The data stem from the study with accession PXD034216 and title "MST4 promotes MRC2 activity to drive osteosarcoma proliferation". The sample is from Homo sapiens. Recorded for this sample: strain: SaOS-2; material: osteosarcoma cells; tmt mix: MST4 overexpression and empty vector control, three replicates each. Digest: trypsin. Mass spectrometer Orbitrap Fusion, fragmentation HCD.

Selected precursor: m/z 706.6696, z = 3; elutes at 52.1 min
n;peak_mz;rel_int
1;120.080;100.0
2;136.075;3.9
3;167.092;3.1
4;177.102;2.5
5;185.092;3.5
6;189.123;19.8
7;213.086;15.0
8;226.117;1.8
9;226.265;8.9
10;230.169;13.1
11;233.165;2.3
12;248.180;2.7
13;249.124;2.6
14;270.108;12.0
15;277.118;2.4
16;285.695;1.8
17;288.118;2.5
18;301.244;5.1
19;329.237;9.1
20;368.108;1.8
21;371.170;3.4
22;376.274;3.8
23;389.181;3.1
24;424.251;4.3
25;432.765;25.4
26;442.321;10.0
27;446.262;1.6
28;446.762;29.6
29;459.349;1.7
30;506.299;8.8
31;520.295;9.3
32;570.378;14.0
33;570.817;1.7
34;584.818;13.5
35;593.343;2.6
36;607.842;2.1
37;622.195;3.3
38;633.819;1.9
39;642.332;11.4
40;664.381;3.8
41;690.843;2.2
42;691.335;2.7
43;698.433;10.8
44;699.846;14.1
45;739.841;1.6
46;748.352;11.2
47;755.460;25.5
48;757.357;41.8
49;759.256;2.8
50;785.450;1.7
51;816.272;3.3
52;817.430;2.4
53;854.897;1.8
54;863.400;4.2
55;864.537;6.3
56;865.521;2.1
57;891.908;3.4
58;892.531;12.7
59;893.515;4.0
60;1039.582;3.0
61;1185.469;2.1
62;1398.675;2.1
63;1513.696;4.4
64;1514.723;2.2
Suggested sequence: (+229.16)-VLQQGHFEDDDPDGFLG (99%)
Modifications: a TMT 6/10/11-plex tag on the N-terminus | Calculated mass: 2116.9905 Da | Backbone bonds with an ion: 14 of 16 | Species: Homo sapiens
Fragment assignments:
120.080,F immonium
185.092,internal-DP-CO
189.123,y2
213.086,internal-DP
230.169,cleaved tag
249.124,internal-FE-CO
270.108,internal-PDG
277.118,internal-FE
301.244,a1
329.237,b1
442.321,b2
446.762,b6++
520.295,b7++
570.378,b3
584.818,b8++
633.819,b9-NH3++
642.332,b9++
690.843,b10-H2O++
691.335,b10-NH3++
698.433,b4
699.846,b10++
748.352,b11-H2O++
755.460,b5
757.357,b11++
854.897,b13-NH3++
863.400,b13++
891.908,b14++
892.531,b6
1039.582,b7
1398.675,b10
1513.696,b11